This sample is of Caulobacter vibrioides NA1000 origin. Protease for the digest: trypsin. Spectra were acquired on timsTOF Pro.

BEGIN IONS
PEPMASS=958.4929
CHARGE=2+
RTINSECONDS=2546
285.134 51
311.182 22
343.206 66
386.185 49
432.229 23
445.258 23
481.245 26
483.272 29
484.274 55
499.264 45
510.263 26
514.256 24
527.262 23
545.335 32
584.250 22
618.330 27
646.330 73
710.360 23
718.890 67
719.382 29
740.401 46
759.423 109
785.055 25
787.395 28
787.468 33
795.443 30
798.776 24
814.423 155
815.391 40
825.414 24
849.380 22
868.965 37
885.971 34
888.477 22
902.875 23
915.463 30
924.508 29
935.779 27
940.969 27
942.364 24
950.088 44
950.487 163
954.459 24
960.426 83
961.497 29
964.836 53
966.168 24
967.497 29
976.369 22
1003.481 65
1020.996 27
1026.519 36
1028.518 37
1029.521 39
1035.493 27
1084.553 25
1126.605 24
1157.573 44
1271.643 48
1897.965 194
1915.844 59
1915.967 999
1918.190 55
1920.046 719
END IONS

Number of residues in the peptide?
Its length is 16 residues.

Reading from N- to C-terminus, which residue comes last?
Arginine, symbol R.

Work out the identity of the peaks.
343.206 = y3 +PAR | 814.423 = y7 | 1028.518 = y9 +DV | 1157.573 = y10 +E | 285.134 = b2 +FH | 386.185 = b3 +T | 499.264 = b4 +L | 646.330 = b5 +F | 759.423 = b6 +L | 888.477 = b7 +E | 1003.481 = b8 +D | 787.395 = b13++ | 1084.553 = b9-H2O | 1915.967 = p | 1029.521 = y9 iso1

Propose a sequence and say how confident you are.
* FHTLFLEDVPC(cam)LTPAR (confidence 0.99)

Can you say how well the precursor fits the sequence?
That is an error of +2.6 ppm, since the calculated m/z is 958.4904.

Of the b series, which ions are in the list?
b2, b3, b4, b5, b6, b7, b8 and b13.

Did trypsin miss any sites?
No.

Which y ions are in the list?
y3, y7, y9 and y10.